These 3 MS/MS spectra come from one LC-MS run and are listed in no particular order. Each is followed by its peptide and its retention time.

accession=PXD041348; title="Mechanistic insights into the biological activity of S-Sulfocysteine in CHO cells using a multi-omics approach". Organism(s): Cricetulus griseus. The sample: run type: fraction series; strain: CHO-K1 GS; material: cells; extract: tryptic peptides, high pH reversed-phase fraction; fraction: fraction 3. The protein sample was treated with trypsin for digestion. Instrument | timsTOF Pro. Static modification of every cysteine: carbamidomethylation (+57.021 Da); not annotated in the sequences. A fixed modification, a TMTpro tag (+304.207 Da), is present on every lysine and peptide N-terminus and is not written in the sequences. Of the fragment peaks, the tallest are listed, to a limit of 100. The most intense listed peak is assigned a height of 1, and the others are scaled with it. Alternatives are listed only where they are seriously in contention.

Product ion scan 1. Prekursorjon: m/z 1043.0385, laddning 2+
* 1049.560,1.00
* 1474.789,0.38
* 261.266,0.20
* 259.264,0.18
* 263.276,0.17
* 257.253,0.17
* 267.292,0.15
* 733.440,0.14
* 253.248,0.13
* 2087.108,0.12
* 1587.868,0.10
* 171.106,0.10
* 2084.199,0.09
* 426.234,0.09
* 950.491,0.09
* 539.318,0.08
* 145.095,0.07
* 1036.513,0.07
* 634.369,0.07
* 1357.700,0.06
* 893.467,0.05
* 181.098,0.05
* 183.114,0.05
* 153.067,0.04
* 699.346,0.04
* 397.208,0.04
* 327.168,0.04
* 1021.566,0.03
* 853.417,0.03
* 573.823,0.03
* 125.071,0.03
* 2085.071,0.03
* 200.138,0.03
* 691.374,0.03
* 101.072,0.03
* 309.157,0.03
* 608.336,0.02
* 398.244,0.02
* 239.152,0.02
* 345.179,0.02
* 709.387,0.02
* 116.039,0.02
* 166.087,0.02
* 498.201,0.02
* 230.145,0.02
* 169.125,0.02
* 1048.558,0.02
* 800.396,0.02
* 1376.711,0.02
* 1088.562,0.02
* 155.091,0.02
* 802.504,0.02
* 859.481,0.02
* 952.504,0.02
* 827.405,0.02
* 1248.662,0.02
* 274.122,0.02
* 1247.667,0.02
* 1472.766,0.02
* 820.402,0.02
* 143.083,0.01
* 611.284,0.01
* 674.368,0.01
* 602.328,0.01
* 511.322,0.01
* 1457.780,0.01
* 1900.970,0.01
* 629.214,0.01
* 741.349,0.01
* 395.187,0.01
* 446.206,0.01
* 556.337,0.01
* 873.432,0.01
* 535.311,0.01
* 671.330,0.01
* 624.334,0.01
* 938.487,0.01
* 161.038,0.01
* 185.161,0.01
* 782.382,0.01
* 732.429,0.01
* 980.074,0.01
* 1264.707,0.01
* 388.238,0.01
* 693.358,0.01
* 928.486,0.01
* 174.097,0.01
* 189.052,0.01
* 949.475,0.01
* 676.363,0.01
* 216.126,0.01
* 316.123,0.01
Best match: TEVVCGVPTQVICTAF
Conf.: 99%
Other contenders: nothing close
Explained peaks:
| m/z | ion |
|---|---|
| 101.072 | imm(Q) |
| 166.087 | y(1) |
| 274.122 | internal IC |
| 309.157 | internal PTQ-H2O |
| 327.168 | internal PTQ |
| 426.234 | internal VPTQ |
| 446.206 | internal ICTA |
| 498.201 | y(4) |
| 539.318 | internal PTQVI |
| 611.284 | y(5) |
| 634.369 | b(3) |
| 699.346 | internal PTQVIC |
| 733.440 | b(4) |
| 820.402 | y(7)-H2O |
| 893.467 | b(5) |
| 950.491 | b(6) |
| 1021.566 | a(7) |
| 1036.513 | y(9) |
| 1049.560 | b(7) |
| 1247.667 | b(9) |
| 1248.662 | b(9) isotope |
| 1357.700 | b(10)-H2O |
| 1474.789 | b(11) |
| 1587.868 | b(12) |
| 2085.071 | parent |
Recorded at 154.4 min

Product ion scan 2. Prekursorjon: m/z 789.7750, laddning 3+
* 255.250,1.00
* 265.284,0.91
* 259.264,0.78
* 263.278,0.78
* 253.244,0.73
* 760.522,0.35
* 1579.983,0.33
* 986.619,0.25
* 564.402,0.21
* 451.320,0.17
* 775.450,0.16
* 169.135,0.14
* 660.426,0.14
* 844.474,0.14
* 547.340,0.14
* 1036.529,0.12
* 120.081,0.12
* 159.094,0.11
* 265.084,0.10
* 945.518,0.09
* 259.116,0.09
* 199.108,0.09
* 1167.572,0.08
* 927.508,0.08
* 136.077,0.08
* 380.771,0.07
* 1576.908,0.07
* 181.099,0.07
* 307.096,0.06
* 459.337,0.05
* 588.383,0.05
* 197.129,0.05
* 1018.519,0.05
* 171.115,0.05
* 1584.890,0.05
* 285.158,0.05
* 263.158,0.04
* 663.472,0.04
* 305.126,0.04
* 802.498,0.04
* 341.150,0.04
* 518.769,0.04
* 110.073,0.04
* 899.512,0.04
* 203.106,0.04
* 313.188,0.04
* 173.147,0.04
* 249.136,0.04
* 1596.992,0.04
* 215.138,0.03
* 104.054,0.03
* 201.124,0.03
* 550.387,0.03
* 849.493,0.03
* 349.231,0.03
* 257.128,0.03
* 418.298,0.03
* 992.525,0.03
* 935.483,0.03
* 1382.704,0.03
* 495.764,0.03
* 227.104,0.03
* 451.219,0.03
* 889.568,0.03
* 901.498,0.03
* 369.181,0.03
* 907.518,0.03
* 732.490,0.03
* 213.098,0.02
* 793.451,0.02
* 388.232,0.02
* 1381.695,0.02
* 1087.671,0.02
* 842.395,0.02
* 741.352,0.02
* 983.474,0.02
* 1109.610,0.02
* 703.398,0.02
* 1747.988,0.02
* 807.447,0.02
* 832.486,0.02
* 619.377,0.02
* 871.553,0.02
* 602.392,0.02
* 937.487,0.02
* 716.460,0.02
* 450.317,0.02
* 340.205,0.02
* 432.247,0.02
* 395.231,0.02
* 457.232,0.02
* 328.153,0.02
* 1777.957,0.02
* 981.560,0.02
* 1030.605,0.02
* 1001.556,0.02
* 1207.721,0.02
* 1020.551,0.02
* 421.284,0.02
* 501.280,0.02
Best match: LEIDCTMLTPEPVLK
Conf.: 99%
Other contenders: nothing close
Explained peaks:
| m/z | ion |
|---|---|
| 104.054 | imm(M) |
| 418.298 | b(1) |
| 451.320 | y(1) |
| 547.340 | b(2) |
| 564.402 | y(2) |
| 660.426 | b(3) |
| 663.472 | y(3) |
| 760.522 | y(4) |
| 775.450 | b(4) |
| 871.553 | y(5)-H2O |
| 889.568 | y(5) |
| 935.483 | b(5) |
| 986.619 | y(6) |
| 1018.519 | b(6)-H2O |
| 1036.529 | b(6) |
| 1087.671 | y(7) |
| 1167.572 | b(7) |
| 1381.695 | b(9) |
| 1382.704 | b(9) isotope |
Recorded at 151.0 min

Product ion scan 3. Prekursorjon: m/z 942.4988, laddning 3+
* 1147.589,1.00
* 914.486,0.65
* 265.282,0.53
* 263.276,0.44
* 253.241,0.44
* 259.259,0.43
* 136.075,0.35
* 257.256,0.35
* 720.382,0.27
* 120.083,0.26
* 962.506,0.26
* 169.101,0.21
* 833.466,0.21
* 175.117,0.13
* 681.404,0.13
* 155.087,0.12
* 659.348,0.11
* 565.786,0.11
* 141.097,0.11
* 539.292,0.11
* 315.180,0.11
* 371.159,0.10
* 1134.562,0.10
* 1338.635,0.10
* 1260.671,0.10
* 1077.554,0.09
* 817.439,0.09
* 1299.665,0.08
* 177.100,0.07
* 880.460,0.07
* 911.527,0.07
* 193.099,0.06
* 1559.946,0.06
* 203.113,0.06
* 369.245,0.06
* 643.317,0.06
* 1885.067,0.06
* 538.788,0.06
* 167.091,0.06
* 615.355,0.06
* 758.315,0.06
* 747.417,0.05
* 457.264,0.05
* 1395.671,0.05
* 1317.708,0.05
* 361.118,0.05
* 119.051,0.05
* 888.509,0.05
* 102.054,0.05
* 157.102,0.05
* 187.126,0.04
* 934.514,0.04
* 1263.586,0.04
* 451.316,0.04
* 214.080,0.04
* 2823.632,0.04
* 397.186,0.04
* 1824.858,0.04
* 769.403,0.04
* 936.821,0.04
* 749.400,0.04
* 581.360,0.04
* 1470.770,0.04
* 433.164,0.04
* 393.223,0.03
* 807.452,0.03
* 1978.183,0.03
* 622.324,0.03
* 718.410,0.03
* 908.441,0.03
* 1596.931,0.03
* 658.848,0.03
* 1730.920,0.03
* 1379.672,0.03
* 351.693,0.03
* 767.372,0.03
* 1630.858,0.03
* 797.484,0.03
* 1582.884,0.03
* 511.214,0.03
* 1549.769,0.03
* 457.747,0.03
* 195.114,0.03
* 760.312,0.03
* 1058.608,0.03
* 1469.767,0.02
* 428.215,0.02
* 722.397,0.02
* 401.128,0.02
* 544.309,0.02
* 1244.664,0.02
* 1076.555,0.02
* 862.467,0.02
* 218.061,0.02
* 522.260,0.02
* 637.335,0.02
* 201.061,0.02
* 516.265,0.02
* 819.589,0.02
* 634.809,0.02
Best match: AQSELENALGIGGFGYPAMAAINAR
Conf.: 90%
Other contenders: nothing close
Explained peaks:
| m/z | ion |
|---|---|
| 102.054 | imm(E) |
| 120.083 | imm(F) |
| 136.075 | imm(Y) |
| 175.117 | y(1) |
| 428.215 | internal LENA |
| 457.747 | y(9)²⁺ |
| 615.355 | y(6) |
| 720.382 | b(4) |
| 817.439 | y(8) |
| 833.466 | b(5) |
| 914.486 | y(9) |
| 934.514 | a(6) |
| 936.821 | parent-NH3³⁺ |
| 962.506 | b(6) |
| 1076.555 | b(7) |
| 1077.554 | y(10) |
| 1134.562 | y(11) |
| 1147.589 | b(8) |
| 1260.671 | b(9) |
| 1299.665 | b(10)-H2O |
| 1317.708 | b(10) |
| 1395.671 | y(14) |
| 1469.767 | b(12)-H2O |
| 1470.770 | b(12)-NH3 |
| 1730.920 | b(15)-H2O |
Recorded at 165.0 min